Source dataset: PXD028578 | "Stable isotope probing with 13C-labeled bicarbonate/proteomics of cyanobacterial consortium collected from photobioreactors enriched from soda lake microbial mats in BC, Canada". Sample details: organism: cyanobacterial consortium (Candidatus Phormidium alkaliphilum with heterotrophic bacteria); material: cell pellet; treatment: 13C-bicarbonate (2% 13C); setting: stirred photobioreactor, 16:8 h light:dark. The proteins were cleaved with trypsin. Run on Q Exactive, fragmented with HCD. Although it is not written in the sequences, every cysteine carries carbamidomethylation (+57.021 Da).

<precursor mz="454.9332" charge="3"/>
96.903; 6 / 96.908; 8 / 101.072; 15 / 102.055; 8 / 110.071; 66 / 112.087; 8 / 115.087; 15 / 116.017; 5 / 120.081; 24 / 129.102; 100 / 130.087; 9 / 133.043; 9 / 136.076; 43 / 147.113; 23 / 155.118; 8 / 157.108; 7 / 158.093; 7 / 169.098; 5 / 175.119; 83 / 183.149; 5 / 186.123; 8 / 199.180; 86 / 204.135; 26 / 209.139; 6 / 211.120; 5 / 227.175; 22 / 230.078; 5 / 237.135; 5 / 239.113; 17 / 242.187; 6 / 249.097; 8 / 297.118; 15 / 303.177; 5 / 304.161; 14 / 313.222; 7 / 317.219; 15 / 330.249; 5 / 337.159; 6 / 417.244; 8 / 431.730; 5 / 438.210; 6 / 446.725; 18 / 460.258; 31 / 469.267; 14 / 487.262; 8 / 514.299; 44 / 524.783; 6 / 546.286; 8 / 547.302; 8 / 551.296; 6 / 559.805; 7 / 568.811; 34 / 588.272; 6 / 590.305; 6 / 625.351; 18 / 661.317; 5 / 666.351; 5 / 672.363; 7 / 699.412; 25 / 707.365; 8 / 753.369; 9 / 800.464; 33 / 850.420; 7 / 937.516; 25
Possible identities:
- LLAQHTGKPLER, 0.99
Modifications: none
Molecular formula: C60H103N19O17
Calculated monoisotopic mass: 1361.7779 Da
Matched intensity: 56%
Bond coverage: 9 of 11
Stretches of unproven order: A3-Q4, G7-K8
Interpreted peaks: [(199.180, "a2"), (175.119, "y1"), (110.071, "imm(H)"), (514.299, "y4"), (568.811, "y10^2"), (800.464, "y7"), (460.258, "y8-H2O^2"), (937.516, "y8"), (699.412, "y6"), (227.175, "b2"), (625.351, "y11^2"), (239.113, "int HT"), (101.072, "imm(Q)"), (469.267, "y8^2"), (304.161, "y2"), (186.123, "int GK"), (112.087, "imm(R-NH3)"), (417.244, "y3"), (102.055, "imm(E)"), (157.108, "y1-H2O"), (158.093, "y1-NH3"), (559.805, "y10-H2O^2"), (438.210, "int AQHT"), (524.783, "y9-NH3^2"), (337.159, "int AQH"), (211.120, "int HT-CO")]